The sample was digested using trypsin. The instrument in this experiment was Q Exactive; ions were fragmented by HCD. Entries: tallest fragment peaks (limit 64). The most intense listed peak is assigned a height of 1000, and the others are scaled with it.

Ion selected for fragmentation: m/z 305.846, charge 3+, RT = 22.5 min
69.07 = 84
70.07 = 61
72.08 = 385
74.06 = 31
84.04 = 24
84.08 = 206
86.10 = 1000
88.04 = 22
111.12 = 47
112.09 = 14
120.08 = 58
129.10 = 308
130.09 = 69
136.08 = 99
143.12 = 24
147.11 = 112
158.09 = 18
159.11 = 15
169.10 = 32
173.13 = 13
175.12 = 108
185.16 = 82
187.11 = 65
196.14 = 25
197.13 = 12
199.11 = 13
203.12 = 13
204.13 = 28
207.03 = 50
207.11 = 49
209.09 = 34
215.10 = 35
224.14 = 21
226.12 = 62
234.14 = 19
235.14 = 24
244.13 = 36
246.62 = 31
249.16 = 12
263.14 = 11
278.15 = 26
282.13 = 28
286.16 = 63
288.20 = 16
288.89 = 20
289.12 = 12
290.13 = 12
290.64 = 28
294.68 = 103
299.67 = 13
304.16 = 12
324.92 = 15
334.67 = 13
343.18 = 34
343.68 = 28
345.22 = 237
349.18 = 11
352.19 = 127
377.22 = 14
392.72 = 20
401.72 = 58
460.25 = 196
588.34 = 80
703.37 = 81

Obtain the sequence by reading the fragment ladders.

The precursor appears at m/z 305.846 with charge 3+; its neutral mass is 914.516 Da.

y ladder (C-terminus first), start = water + proton (19.018):
y1 175.12: +156.10 = R
y2 288.20: +113.08 = L/I
y3 345.22: +57.02 = G
y4 460.25: +115.03 = D
y5 588.34: +128.09 = K
y6 703.37: +115.03 = D
From the end of the y ladder to the whole peptide (MH+): 212.15 = a gap that may be L/I + V (this step gives no order)

These singly charged ions give only part of the sequence: [212.15]DKDGLR. Read L as L or I.

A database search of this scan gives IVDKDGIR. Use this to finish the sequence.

212.15 = IV (calculated 212.152)
Peptide mass: 914.519 Da (calculated).

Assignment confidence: almost certain, 99%
Fragment annotation:
| m/z | ion |
|---|---|
| 86.10 | Imm-L/I |
| 72.08 | Imm-V |
| 345.22 | y3 |
| 84.08 | Imm-K-NH3 |
| 460.25 | y4 |
| 352.19 | y6 2+ |
| 175.12 | y1 |
| 294.68 | y5 2+ |
| 185.16 | a2 |
| 703.37 | y6 |
| 588.34 | y5 |
| 187.11 | internal VD-CO |
| 401.72 | y7 2+ |
| 244.13 | internal DK |
| 215.10 | internal VD |
| 343.18 | y6-H2O 2+ |
| 343.68 | y6-NH3 2+ |
| 88.04 | Imm-D |
| 392.72 | y7-H2O 2+ |
| 158.09 | y1-NH3 |
| 288.20 | y2 |
| 112.09 | Imm-R-NH3 |